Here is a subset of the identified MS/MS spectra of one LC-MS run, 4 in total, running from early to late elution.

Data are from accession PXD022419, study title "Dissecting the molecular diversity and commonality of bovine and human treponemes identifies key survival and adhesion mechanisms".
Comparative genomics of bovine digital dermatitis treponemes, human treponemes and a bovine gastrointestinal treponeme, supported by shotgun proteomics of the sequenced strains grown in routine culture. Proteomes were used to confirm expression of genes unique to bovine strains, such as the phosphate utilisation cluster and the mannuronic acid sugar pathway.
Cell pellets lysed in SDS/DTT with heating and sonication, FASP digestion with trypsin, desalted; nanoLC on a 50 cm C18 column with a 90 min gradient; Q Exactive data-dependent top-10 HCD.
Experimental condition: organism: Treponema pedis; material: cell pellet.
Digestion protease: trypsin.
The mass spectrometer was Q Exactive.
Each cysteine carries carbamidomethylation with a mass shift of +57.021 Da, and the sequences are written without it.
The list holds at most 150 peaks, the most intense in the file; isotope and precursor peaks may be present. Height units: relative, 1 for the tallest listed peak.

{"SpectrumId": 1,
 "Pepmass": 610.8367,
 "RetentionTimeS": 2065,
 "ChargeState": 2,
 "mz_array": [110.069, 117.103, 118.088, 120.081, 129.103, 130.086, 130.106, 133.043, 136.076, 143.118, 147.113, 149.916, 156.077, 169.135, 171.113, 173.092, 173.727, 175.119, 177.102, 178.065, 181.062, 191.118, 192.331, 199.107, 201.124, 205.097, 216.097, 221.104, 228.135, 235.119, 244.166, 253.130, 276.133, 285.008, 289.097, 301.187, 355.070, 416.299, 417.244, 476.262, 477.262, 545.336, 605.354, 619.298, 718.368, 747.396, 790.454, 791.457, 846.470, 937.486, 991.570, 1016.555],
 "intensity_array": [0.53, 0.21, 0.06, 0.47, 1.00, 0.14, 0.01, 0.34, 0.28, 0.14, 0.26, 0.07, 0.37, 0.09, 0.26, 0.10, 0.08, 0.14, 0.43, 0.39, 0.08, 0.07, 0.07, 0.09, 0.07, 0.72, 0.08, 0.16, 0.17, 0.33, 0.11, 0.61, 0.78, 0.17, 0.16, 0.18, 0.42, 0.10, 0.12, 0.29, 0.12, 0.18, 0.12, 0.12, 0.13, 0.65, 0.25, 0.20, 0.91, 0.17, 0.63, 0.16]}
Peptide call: GFAVVSDEIRK (99%)
What each peak is: 120.08 F immonium, 129.10 y1-H2O+, 130.09 y1-NH3+, 130.11 y1-H2O+ 13C, 147.11 y1+, 177.10 a2+, 205.10 b2+, 276.13 b3+, 416.30 y3+, 545.34 y4+, 747.40 y6+, 846.47 y7+, 1016.56 y9+

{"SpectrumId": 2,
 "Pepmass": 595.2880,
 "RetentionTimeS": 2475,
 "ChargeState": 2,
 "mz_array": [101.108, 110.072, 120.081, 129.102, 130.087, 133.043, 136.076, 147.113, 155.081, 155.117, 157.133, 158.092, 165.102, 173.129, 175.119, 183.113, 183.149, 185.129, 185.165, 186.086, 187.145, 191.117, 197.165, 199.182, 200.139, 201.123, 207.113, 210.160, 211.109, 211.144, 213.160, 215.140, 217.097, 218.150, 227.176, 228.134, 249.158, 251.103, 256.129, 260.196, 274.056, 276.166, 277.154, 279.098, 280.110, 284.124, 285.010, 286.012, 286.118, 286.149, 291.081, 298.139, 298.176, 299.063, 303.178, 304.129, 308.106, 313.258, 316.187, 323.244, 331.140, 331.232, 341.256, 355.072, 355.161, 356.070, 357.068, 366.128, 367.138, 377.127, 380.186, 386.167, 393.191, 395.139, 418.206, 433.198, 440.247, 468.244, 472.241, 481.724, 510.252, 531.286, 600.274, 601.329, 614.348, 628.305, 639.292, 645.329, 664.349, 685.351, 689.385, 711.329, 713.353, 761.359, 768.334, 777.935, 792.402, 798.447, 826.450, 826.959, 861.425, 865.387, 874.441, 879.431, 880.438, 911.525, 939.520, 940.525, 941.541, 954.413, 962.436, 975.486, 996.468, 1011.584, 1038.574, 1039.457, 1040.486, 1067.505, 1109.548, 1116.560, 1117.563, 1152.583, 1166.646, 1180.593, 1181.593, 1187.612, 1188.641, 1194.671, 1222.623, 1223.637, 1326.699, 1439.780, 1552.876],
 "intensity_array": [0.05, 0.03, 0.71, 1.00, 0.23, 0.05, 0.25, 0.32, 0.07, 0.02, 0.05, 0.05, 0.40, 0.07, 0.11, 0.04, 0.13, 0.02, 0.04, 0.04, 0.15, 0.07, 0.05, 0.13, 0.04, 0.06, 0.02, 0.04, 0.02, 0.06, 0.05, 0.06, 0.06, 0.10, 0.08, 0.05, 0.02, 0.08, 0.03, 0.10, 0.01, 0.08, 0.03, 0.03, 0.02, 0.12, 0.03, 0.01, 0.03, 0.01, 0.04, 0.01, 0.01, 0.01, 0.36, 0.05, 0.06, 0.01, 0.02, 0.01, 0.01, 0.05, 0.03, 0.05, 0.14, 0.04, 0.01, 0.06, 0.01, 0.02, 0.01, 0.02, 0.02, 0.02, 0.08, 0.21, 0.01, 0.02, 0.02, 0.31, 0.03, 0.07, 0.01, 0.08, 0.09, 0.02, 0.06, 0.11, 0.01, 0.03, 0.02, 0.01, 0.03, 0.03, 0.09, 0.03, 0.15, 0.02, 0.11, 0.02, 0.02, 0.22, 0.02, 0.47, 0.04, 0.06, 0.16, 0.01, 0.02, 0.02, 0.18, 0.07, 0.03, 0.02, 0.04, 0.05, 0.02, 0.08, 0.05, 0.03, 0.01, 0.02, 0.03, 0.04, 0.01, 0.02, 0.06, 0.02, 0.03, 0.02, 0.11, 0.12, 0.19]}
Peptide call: LNPPEEFMGR (99%)
What each peak is: 120.08 F immonium, 158.09 y1-NH3+, 175.12 y1+, 200.14 a2+, 211.11 b2-NH3+, 228.13 b2+, 433.20 y7++, 481.72 y8++, 510.25 y4+, 639.29 y5+, 768.33 y6+, 865.39 y7+, 962.44 y8+
Likely interfering peptide: FCSFNIDGAR/2 at m/z 593.77, with 303.18 y3+, 308.11 b2+, 395.14 b3+, 418.21 y4+, 531.29 y5+, 645.33 y6+, 792.40 y7+, 879.43 y8+, 1039.46 y9+

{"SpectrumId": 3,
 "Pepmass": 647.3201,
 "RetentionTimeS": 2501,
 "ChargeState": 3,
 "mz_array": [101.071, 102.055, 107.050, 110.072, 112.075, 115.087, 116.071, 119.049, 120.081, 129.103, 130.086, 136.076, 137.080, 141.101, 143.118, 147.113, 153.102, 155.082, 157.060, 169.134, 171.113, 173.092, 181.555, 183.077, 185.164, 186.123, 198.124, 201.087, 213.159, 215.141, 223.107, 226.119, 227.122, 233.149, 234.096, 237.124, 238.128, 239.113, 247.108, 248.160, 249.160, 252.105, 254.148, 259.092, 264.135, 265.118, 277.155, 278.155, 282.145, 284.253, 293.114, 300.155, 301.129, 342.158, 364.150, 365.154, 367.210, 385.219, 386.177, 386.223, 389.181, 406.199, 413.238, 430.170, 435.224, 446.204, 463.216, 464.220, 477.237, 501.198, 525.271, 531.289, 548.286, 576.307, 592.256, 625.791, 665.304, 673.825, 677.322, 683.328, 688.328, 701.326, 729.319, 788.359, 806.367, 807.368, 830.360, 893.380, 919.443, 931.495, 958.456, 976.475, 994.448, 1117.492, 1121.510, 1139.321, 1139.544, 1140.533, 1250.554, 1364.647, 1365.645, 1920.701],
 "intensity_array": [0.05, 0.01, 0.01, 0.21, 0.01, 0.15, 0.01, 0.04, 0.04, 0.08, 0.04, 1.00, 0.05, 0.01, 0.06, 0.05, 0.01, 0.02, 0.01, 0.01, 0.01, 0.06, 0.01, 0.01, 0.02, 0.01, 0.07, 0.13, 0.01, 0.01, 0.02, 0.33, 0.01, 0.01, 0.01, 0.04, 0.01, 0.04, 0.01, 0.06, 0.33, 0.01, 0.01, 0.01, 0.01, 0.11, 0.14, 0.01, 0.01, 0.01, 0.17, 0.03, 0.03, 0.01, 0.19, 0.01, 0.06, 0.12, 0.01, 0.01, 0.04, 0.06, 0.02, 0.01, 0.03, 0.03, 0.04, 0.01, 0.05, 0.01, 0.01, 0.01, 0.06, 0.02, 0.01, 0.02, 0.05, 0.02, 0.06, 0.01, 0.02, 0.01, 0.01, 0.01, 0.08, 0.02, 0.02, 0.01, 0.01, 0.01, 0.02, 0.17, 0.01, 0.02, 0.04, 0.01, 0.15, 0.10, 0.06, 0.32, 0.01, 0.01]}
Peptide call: IYEAVPQYGLEEYHTK (99%)
What each peak is: 101.07 Q immonium, 102.06 E immonium, 110.07 H immonium, 116.07 y2-NH3++, 129.10 y1-H2O+, 130.09 y1-NH3+, 136.08 Y immonium, 137.08 Y immonium 13C, 143.12 int AV-CO, 147.11 y1+, 171.11 int AV, 173.09 int EA-CO, 183.08 int EA-H2O, 198.12 int PQ-CO, 201.09 int EA, 226.12 int PQ, 227.12 int PQ 13C, 239.11 int HT, 248.16 y2+, 249.16 a2+, 259.09 int EE, 265.12 int YE-CO, 277.16 b2+, 278.16 b2+ 13C, 282.15 int EAV-H2O, 293.11 int YE, 300.16 int EAV, 301.13 int YH, 364.15 int YEA, 365.15 int YEA 13C, 367.21 y3-H2O+, 385.22 y3+, 386.22 y3+ 13C, 389.18 int PQY, 406.20 b3+, 430.17 int EYH, 446.20 int PQYG, 463.22 int YEAV, 464.22 int YEAV 13C, 477.24 b4+, 548.29 y4+, 576.31 b5+, 625.79 y10-NH3++, 673.83 y11-H2O++, 677.32 y5+, 688.33 int PQYGLE, 788.36 y6-H2O+, 806.37 y6+, 807.37 y6+ 13C, 919.44 y7+, 958.46 y8-H2O+, 976.48 y8+, 1121.51 y9-H2O+, 1139.54 y9+, 1250.55 y10-NH3+, 1364.65 y11+, 1365.65 y11+ 13C

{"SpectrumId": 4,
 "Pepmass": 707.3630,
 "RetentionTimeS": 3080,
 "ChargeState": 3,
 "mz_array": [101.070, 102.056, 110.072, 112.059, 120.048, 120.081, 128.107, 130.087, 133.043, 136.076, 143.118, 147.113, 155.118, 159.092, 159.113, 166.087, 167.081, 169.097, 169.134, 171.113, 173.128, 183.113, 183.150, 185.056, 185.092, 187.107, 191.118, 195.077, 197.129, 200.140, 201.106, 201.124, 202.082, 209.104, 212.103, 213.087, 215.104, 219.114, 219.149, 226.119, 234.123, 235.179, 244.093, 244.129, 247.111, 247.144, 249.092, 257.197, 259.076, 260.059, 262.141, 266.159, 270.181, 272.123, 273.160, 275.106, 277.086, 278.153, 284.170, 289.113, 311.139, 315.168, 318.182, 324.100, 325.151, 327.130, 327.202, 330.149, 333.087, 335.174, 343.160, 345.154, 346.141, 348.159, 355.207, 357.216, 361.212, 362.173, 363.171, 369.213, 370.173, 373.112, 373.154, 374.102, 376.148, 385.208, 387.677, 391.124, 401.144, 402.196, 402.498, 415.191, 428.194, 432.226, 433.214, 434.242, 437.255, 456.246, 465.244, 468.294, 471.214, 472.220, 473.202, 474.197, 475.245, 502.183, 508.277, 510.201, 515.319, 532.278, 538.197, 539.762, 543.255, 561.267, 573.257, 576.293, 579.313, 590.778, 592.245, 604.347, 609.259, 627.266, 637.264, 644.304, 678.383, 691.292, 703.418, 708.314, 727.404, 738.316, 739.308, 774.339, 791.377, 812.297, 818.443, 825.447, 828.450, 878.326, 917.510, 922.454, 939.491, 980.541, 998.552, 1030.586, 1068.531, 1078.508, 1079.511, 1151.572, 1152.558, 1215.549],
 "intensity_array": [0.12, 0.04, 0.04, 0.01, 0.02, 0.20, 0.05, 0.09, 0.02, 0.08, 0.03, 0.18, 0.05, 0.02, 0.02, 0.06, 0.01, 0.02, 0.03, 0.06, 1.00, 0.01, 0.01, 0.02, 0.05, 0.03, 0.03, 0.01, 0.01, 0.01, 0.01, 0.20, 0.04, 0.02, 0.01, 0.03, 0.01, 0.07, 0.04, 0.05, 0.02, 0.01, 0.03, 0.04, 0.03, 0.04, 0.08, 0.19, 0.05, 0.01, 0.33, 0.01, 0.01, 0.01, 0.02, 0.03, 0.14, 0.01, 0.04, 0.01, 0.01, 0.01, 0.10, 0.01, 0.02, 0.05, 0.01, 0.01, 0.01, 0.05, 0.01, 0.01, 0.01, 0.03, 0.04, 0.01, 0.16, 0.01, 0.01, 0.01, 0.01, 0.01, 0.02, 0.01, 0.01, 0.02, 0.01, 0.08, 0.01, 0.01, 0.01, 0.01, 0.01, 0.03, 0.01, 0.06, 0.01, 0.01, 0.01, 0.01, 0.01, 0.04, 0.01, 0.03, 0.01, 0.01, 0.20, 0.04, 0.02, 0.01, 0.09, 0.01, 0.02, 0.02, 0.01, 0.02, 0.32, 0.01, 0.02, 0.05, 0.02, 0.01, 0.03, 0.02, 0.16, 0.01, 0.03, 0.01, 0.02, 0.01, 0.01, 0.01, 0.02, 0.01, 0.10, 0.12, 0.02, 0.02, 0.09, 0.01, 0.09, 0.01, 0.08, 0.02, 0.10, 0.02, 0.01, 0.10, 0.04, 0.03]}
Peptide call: IGETGDCYIIGLTGTTIAHK (90%)
What each peak is: 102.06 E immonium, 110.07 H immonium, 130.09 y1-NH3+, 133.04 C(cam) immonium, 136.08 Y immonium, 143.12 a2+, 147.11 y1+, 171.11 b2+, 266.16 y2-H2O+, 284.17 y2+, 355.21 y3+, 468.29 y4+, 573.26 b6+, 604.35 y12-NH3++, 727.40 y7+, 828.45 y8+, 878.33 b8-H2O+, 980.54 y10-H2O+, 998.55 y10+
Likely interfering peptide: TVM(ox)ENFVAFVDK/2 at m/z 708.35, with 201.12 b2+, 262.14 y2+, 348.16 b3+, 508.28 y4+, 579.31 y5+, 678.38 y6+, 825.45 y7+, 939.49 y8+, 1068.53 y9+